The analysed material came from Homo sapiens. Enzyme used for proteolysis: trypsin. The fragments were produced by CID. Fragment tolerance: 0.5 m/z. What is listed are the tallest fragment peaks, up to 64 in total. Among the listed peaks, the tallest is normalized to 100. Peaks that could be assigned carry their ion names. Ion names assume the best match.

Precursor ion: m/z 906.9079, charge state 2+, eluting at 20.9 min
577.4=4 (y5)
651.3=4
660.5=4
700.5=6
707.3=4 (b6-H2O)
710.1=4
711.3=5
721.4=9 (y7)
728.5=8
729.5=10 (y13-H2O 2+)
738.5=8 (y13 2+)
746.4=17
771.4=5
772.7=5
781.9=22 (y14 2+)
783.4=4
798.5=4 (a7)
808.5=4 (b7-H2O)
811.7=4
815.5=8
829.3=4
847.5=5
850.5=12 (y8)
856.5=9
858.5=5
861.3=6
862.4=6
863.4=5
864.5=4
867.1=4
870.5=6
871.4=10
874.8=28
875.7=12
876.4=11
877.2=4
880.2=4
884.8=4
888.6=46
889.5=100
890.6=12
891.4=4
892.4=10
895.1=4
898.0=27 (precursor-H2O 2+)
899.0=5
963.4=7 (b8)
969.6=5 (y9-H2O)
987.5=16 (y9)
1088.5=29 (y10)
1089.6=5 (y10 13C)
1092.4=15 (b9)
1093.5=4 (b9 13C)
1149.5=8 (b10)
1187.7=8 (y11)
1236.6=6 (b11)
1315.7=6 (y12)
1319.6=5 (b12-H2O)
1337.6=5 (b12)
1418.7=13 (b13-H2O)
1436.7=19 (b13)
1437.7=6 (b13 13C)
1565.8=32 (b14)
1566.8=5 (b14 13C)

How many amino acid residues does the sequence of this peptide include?
A total of 16 residues.

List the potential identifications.
SYSC(+57.02)QVTHEGSTVEKT
Assignment confidence: confident, 99%

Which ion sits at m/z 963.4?
The peak at m/z 963.4 comes from b8, that is, the first 8 residues (SYSCQVTH), charge 1+.

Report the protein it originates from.
Immunoglobulin lambda-1 light chain (P0DOX8), residues 194 to 209; it is shared, with other genes numbering 5.

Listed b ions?
b8, b9, b10, b11, b12, b13 and b14.